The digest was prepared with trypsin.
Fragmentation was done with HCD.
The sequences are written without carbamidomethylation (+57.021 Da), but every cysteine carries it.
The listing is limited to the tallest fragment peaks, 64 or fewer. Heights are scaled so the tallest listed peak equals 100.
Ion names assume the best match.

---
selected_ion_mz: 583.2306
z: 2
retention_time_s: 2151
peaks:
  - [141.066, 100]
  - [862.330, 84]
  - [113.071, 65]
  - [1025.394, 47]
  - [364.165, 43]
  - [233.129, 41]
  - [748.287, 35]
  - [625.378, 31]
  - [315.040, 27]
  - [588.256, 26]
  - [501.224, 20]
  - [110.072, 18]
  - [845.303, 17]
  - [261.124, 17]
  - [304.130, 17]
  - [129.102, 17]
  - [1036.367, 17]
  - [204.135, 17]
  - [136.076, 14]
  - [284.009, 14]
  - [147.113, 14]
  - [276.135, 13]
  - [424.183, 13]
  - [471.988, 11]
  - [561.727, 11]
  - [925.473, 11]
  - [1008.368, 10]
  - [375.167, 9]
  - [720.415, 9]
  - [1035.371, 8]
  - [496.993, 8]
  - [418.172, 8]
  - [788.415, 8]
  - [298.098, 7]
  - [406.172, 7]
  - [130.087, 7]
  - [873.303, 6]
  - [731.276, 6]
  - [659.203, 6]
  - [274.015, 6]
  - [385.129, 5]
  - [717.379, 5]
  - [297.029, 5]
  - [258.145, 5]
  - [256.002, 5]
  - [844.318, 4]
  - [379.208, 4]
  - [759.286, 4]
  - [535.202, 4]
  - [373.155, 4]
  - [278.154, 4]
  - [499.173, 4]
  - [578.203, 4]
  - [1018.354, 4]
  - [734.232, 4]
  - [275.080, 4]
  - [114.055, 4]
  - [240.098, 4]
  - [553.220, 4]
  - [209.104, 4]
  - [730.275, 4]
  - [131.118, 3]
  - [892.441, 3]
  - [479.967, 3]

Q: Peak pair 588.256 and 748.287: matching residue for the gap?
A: Measured gap 160.031 versus residue mass 160.031: a match to cysteine (C) with carbamidomethylation.

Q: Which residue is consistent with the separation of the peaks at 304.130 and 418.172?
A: Taking the difference yields 114.042, in agreement with asparagine (N), residue mass 114.043.

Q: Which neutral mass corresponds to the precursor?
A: Multiplying (m/z − 1.00728) by 2 gives a neutral mass of 1164.447 Da.

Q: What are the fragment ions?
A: 110.072 (immonium H), 113.071 (a1), 129.102 (y1-H2O), 130.087 (y1-NH3), 136.076 (immonium Y), 141.066 (b1), 147.113 (y1), 204.135 (y2), 275.080 (int NC), 276.135 (a2), 298.098 (int HC), 304.130 (b2), 364.165 (y3), 385.129 (int CSH), 418.172 (b3), 499.173 (int NCSH), 501.224 (y4), 578.203 (b4), 588.256 (y5), 730.275 (y6-H2O), 748.287 (y6), 844.318 (y7-H2O), 845.303 (y7-NH3), 862.330 (y7), 1008.368 (y8-NH3), 1025.394 (y8)

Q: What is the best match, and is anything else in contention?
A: [+43.0058]-PYNCSHCGK
Reliability: almost certain, 99%

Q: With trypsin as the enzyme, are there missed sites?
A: Zero.

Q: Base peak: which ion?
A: For m/z 141.066, the assignment is b1: the first residue (P), charge 1+.